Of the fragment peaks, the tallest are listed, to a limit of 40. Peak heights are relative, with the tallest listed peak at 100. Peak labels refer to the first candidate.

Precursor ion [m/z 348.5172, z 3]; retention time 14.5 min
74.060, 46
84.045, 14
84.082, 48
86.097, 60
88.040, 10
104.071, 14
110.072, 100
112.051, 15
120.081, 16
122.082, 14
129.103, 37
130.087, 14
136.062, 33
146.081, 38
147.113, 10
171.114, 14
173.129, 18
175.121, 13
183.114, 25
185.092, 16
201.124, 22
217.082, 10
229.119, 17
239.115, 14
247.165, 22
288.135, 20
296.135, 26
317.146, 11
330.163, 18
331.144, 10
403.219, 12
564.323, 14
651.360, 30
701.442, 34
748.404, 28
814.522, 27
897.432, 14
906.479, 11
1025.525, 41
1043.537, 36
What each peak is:
- y1 +K, 147.113
- y1(2+), 74.060
- y4 +NRF, 564.323
- y5 +S, 651.360
- y6 +P, 748.404
- y7(2+) +G, 403.219
- y8 +T, 906.479
- b2 +HT, 239.115
- b3 +G, 296.135
- b8, 897.432
- y1-18, 129.103
- y1-17, 130.087
- precursor, 1043.537
- imm(K-17), 84.082
- imm(H), 110.072
- imm(F), 120.081
Top hit: HTGPSNRFK
Chance of being right: 99%
Mods: none; Chemical formula: C45H70N16O13; Theoretical neutral mass: 1042.5308 Da; Precursor mass error: -1.0 ppm; Explained intensity: 47%; Bond coverage: 6 of 8; Source protein: Neurofibromin (NF1, P21359); Position in protein: 1647-1655; Taxon: Homo sapiens; Precursor neutral mass: 1042.530 Da

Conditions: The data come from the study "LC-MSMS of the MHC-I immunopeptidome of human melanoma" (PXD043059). Organism: Homo sapiens. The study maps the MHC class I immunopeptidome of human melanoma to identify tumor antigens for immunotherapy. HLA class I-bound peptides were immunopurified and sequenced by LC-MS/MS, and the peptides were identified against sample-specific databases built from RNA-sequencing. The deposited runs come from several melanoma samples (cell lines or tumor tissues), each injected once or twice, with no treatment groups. Conditions of this sample: extract: MHC class I immunoprecipitated peptides. Measurement was carried out with no protease digestion. These spectra were measured on orbitrap.